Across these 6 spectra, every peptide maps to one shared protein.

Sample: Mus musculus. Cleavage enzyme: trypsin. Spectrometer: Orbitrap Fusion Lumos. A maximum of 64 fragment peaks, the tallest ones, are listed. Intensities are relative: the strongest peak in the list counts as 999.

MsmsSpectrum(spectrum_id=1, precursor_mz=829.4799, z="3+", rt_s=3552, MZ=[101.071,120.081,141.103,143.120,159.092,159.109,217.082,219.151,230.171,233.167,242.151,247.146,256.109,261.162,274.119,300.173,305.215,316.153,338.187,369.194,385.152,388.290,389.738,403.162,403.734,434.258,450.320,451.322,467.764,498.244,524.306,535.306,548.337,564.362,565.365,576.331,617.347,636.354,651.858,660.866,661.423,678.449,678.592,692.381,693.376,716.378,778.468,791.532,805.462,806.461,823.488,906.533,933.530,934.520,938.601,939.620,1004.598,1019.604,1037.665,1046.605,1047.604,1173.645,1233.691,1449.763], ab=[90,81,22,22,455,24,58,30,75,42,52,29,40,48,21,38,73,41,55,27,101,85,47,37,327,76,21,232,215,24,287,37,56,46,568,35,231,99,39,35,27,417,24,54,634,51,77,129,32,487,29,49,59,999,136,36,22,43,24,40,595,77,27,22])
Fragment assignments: 101.071 is imm. Q | 120.081 is imm. F | 159.092 is imm. W | 217.082 is int. SE | 219.151 is int. VF-CO | 233.167 is int. FL-CO | 242.151 is int. IQ | 247.146 is int. VF | 256.109 is int. WS-H2O | 261.162 is int. FL | 274.119 is int. WS | 300.173 is int. IW | 305.215 is intact tag | 316.153 is int. SEV | 385.152 is int. WSE-H2O | 403.162 is int. WSE | 434.258 is b1 | 451.322 is y1 | 535.306 is b2 | 548.337 is y2-NH3 | 565.365 is y2 | 636.354 is b3 | 661.423 is y3-NH3 | 678.449 is y3 | 693.376 is b4 | 778.468 is a5 | 791.532 is y4 | 806.461 is b5 | 934.520 is b6 | 938.601 is y5 | 1019.604 is a7 | 1037.665 is y6 | 1047.604 is b7 | 1233.691 is b8 | 1449.763 is b10
Proposed peptides:
  [TMTpro]-ETTGIQIWSEVFLINK[TMTpro] [0.99]

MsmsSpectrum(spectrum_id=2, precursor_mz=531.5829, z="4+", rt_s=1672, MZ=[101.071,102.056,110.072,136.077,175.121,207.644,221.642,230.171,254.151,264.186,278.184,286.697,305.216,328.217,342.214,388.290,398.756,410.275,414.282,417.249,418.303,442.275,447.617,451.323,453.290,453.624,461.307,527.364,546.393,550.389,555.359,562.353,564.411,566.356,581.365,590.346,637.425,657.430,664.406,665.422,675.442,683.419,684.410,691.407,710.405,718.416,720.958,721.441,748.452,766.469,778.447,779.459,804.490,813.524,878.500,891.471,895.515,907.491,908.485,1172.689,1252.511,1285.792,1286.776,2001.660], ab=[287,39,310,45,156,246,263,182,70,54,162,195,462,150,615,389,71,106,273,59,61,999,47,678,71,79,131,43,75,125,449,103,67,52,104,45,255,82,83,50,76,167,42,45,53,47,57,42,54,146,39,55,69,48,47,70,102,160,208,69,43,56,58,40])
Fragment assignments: 101.071 is imm. Q | 102.056 is imm. E | 110.072 is imm. H | 221.642 is b1(2+) | 278.184 is b2(2+) | 305.216 is intact tag | 342.214 is b3(2+) | 398.756 is b4(2+) | 410.275 is b5(3+) | 414.282 is a1 | 442.275 is b1 | 451.323 is y1 | 453.290 is b6(3+) | 453.624 is b6(3+) isotope | 527.364 is a2 | 546.393 is int. LK[TMTpro] | 550.389 is y2 | 555.359 is b2 | 562.353 is int. K[TMTpro]E | 637.425 is y3 | 657.430 is int. LK[TMTpro]E-H2O | 664.406 is y6(2+) | 675.442 is int. LK[TMTpro]E | 683.419 is b3 | 720.958 is y7(2+) | 748.452 is y4-H2O | 766.469 is y4 | 895.515 is y5
Proposed peptides:
  [TMTpro]-HLQLK[TMTpro]EESVK[TMTpro] [0.99]

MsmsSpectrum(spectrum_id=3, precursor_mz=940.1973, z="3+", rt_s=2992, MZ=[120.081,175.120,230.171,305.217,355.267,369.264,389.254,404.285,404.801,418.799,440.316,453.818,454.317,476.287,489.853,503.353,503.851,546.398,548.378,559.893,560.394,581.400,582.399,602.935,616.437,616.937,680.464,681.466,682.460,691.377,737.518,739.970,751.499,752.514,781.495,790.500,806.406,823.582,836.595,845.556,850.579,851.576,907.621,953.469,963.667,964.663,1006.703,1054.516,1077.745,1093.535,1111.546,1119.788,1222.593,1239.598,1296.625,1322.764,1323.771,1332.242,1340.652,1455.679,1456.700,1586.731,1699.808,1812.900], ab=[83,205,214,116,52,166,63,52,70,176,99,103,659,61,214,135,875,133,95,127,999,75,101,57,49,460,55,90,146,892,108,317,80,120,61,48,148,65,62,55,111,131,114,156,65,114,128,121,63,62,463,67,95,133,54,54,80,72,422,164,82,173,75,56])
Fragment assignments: 120.081 is imm. F | 175.120 is y1 | 305.217 is intact tag | 369.264 is b1(2+) | 389.254 is y3 | 418.799 is b2(2+) | 454.317 is b3(2+) | 476.287 is y4 | 503.851 is b4(2+) | 560.394 is b5(2+) | 616.937 is b6(2+) | 682.460 is b7(2+) | 691.377 is y6 | 737.518 is b1 | 739.970 is b8(2+) | 781.495 is b9-H2O(2+) | 790.500 is b9(2+) | 806.406 is y7 | 836.595 is b2 | 907.621 is b3 | 953.469 is y8 | 1006.703 is b4 | 1054.516 is y9 | 1093.535 is y10-H2O | 1111.546 is y10 | 1119.788 is b5 | 1222.593 is y11-NH3 | 1239.598 is y11 | 1340.652 is y12 | 1455.679 is y13 | 1586.731 is y14 | 1699.808 is y15 | 1812.900 is y16
Proposed peptides:
  [TMTpro]-K[TMTpro]VAVLLMDTQGTFDSQSTLR [0.99]

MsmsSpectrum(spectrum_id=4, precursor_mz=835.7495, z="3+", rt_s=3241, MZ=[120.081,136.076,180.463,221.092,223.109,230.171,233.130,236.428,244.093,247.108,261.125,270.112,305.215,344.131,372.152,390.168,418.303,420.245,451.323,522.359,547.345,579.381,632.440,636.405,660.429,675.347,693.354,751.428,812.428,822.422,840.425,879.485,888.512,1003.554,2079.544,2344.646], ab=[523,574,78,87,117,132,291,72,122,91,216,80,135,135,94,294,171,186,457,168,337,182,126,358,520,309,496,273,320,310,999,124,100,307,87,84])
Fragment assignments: 120.081 is imm. F | 136.076 is imm. Y | 221.092 is int. YG | 233.130 is int. PY-CO | 244.093 is int. GAD | 261.125 is int. PY | 305.215 is intact tag | 390.168 is int. PYE | 420.245 is b1 | 451.323 is y1 | 522.359 is y2 | 579.381 is y3 | 636.405 is y4 | 675.347 is b3-H2O | 693.354 is b3 | 751.428 is y5 | 812.428 is a4 | 822.422 is b4-H2O | 840.425 is b4 | 879.485 is y7
Proposed peptides:
  [TMTpro]-DWSFPYEFSYGADGGAK[TMTpro] [0.99]

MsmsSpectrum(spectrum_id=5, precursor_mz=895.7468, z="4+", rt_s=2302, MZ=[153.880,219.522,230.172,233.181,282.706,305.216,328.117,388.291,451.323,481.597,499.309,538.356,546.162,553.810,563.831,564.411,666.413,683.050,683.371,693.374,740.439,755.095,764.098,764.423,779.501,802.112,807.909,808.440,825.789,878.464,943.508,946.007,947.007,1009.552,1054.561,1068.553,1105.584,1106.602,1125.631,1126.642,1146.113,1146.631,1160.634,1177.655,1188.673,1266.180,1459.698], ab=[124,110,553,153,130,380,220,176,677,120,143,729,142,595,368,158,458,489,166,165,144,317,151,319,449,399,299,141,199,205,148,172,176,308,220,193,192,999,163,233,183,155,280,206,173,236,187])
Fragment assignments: 305.216 is intact tag | 451.323 is y1 | 499.309 is b3(2+) | 538.356 is y2 | 563.831 is b4(2+) | 666.413 is y3 | 683.050 is b10(3+) | 693.374 is b6(2+) | 764.423 is b12(3+) | 779.501 is y4 | 802.112 is b13(3+) | 807.909 is b9(2+) | 825.789 is b14(3+) | 1126.642 is b4 | 1146.113 is b12(2+)
Proposed peptides:
  [TMTpro]-K[TMTpro]MEEVC[Carbamidomethyl]GGDK[TMTpro]PFLAPNDLQSK[TMTpro] [0.99]

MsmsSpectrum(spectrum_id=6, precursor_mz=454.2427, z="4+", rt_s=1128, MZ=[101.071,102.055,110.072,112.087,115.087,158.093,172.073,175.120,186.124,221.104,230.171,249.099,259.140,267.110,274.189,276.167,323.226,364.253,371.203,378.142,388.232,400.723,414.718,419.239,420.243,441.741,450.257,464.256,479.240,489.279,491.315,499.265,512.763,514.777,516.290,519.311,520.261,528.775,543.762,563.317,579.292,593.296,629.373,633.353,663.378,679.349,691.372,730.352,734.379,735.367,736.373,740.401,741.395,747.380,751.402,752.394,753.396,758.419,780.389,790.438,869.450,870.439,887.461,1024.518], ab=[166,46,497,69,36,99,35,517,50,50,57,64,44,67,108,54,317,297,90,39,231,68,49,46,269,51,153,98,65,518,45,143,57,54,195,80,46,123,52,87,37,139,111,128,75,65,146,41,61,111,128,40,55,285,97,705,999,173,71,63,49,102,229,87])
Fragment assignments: 101.071 is imm. Q | 102.055 is imm. E | 110.072 is imm. H | 112.087 is imm. R-NH3 | 158.093 is y1-NH3 | 175.120 is y1 | 274.189 is y2 | 371.203 is y3-NH3 | 388.232 is y3 | 464.256 is b6(2+) | 491.315 is b2 | 499.265 is y4-NH3 | 512.763 is y8(2+) | 516.290 is y4 | 520.261 is b7-NH3(2+) | 528.775 is b7(2+) | 593.296 is b8(2+) | 629.373 is y5 | 740.401 is y6-H2O | 741.395 is y6-NH3 | 758.419 is y6 | 790.438 is b5 | 869.450 is y7-H2O | 870.439 is y7-NH3 | 887.461 is y7 | 1024.518 is y8
Proposed peptides:
  [TMTpro]-VSGNQHEELQNVR [0.99]

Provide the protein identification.
Atlastin-1 (Atl1, Q8BH66).

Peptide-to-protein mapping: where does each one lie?
ETTGIQIWSEVFLINK (119-134), KVAVLLMDTQGTFDSQSTLR (139-158), DWSFPYEFSYGADGGAK (218-234), VSGNQHEELQNVR (242-254), KMEEVCGGDKPFLAPNDLQSK (370-390), HLQLKEESVK (391-400).

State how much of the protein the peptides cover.
Residues covered: 97; residues in the protein: 558; coverage: 17%.